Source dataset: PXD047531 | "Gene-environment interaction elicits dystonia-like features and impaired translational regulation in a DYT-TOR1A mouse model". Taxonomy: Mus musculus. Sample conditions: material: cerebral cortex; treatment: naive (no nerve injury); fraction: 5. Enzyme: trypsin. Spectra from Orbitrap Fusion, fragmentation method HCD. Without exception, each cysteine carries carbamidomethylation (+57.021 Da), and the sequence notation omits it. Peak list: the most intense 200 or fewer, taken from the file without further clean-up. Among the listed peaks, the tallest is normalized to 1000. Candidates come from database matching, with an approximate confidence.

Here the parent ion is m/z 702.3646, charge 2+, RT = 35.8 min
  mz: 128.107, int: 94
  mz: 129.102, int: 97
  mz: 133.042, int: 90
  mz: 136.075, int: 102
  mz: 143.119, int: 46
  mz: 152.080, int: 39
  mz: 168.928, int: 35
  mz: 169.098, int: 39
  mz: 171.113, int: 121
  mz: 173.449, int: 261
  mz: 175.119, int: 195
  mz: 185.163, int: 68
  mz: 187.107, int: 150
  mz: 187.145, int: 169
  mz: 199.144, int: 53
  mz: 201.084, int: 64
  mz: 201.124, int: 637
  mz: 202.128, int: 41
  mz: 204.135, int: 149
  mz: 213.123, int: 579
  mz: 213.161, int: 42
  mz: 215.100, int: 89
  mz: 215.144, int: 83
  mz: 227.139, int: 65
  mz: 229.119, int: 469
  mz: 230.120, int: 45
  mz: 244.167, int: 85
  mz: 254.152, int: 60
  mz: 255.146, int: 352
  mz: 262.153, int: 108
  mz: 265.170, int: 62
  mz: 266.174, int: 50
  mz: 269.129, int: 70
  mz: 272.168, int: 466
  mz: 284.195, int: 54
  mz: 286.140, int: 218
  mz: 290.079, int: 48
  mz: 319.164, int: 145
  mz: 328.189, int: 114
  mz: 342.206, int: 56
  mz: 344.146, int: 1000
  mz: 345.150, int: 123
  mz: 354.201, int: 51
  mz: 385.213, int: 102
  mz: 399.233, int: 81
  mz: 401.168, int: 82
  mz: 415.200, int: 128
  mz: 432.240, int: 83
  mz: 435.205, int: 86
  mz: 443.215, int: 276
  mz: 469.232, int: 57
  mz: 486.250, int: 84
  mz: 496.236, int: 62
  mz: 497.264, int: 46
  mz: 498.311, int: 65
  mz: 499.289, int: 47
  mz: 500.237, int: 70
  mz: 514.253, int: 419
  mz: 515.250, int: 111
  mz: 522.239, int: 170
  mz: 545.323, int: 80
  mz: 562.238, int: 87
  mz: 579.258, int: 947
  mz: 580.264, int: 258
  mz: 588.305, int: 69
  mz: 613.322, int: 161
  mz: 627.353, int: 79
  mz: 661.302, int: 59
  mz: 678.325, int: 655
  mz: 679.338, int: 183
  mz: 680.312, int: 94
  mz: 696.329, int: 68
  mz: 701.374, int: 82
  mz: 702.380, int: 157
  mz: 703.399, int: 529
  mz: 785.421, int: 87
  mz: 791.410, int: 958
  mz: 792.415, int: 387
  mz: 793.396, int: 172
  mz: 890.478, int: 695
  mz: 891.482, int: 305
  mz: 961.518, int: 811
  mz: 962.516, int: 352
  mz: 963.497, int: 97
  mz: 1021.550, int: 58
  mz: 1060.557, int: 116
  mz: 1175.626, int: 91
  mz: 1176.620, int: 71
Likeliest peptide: DLDVAVLVGSM(+31.99)PR
Conf.: high
Mods: dioxidation on M11
Elemental formula: C59H102N16O21S
Mass error: +1.4 ppm
Share of listed intensity explained: 63%
Bond coverage: 10 of 12
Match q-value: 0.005
Source protein: Malate dehydrogenase, cytoplasmic (Mdh1, P14152)
Taxon: Mus musculus
Neutral mass: 1402.715 Da
Fragment assignments: 143.12 int. VA-CO, 171.11 int. VA, 175.12 y1, 185.16 int. VL-CO, 201.12 a2, 202.13 a2 iso1, 213.16 int. VL, 229.12 b2, 230.12 b2 iso1, 255.15 y2-NH3, 284.20 int. AVL, 286.14 int. DVA, 328.19 int. LDV, 344.15 b3, 345.15 b3 iso1, 435.21 y3, 443.22 b4, 496.24 b5-H2O, 514.25 b5, 522.24 y4, 579.26 y5, 580.26 y5 iso1, 588.31 y11^2, 613.32 b6, 661.30 y6-NH3, 678.33 y6, 791.41 y7, 792.42 y7 iso1, 890.48 y8, 891.48 y8 iso1, 961.52 y9, 962.52 y9 iso1, 1175.63 y11, 1176.62 y11 iso1